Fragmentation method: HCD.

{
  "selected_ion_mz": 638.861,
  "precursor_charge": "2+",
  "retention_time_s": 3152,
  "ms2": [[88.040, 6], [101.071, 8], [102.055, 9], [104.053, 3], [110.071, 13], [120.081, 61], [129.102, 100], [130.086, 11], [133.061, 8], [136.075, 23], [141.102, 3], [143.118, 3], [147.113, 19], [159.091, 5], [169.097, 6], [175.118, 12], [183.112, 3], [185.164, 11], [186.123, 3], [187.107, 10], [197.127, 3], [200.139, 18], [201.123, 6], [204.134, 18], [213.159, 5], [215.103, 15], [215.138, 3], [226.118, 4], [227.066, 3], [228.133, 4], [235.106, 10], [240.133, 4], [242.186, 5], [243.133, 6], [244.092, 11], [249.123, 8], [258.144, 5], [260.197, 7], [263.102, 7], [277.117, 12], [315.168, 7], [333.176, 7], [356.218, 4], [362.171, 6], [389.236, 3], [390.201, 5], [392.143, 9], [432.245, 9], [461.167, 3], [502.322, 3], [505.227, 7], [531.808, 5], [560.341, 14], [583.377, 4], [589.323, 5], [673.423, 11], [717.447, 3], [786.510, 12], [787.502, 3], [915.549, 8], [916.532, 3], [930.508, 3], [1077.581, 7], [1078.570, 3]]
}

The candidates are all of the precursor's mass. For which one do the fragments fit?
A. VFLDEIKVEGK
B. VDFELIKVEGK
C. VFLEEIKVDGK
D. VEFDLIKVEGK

B, that is, VDFELIKVEGK.

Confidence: 0.99
What each peak is: imm(D) = 88.040; imm(E) = 102.055; imm(F) = 120.081; y1-H2O = 129.102; y1-NH3 = 130.086; y1 = 147.113; y2-H2O = 186.123; a2 = 187.107; y2 = 204.134; b2 = 215.103; y3-H2O = 315.168; y3 = 333.176; internal ELI = 356.218; b3 = 362.171; internal FEL = 390.201; internal DFE = 392.143; y4 = 432.245; internal DFEL = 505.227; y9++ = 531.808; y5 = 560.341; y10++ = 589.323; y6 = 673.423; y7 = 786.510; y8 = 915.549